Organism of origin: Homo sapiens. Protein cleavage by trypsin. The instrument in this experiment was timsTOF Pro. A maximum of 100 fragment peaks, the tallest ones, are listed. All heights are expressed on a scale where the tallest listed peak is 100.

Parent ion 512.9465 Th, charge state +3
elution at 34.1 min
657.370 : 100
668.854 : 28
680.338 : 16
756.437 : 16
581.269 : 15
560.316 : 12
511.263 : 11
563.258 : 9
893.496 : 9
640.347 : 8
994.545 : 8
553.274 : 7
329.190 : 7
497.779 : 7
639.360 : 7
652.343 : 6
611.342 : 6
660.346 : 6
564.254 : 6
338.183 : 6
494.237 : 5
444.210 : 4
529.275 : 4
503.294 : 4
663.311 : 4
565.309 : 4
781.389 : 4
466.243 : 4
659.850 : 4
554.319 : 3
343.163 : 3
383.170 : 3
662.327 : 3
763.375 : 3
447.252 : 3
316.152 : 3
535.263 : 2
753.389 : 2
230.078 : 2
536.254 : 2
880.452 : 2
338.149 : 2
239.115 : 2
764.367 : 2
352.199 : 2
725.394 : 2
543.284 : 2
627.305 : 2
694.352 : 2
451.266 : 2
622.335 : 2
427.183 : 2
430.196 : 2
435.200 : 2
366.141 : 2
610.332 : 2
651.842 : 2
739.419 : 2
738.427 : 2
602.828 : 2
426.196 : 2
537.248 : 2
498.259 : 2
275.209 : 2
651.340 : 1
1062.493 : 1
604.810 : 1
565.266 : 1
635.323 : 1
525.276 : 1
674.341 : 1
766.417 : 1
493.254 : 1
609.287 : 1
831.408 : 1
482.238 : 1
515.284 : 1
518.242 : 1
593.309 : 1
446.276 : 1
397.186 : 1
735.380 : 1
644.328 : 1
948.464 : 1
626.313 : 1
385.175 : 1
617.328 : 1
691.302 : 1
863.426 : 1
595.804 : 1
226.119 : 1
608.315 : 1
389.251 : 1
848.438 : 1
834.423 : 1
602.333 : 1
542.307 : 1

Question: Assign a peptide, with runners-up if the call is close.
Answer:
- SLDNITHVPGGGNKK | 0.99

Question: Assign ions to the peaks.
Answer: 275.209 -> y(2)+; 389.251 -> y(3)+; 446.276 -> y(4)+; 503.294 -> y(5)+; 560.316 -> y(6)+; 657.370 -> y(7)+; 329.190 -> y(7)++; 756.437 -> y(8)+; 893.496 -> y(9)+; 447.252 -> y(9)++; 994.545 -> y(10)+; 497.779 -> y(10)++; 554.319 -> y(11)++; 611.342 -> y(12)++; 668.854 -> y(13)++; 725.394 -> y(14)++; 316.152 -> b(3)+; 430.196 -> b(4)+; 543.284 -> b(5)+; 644.328 -> b(6)+; 781.389 -> b(7)+; 880.452 -> b(8)+; 640.347 -> y(7)-NH3+; 739.419 -> y(8)-NH3+; 602.333 -> y(12)-H2O++; 602.828 -> y(12)-NH3++; 659.850 -> y(13)-H2O++; 660.346 -> y(13)-NH3++; 525.276 -> b(5)-H2O+; 626.313 -> b(6)-H2O+; 627.305 -> b(6)-NH3+; 763.375 -> b(7)-H2O+; 764.367 -> b(7)-NH3+; 863.426 -> b(8)-NH3+; 515.284 -> a(5)+; 753.389 -> a(7)+; 230.078 -> int(DN); 239.115 -> int(TH); 338.183 -> int(THV); 343.163 -> int(LDN); 352.199 -> int(ITH); 383.170 -> int(PGGGN); 444.210 -> int(DNIT); 451.266 -> int(ITHV); 466.243 -> int(NITH); 511.263 -> int(PGGGNK)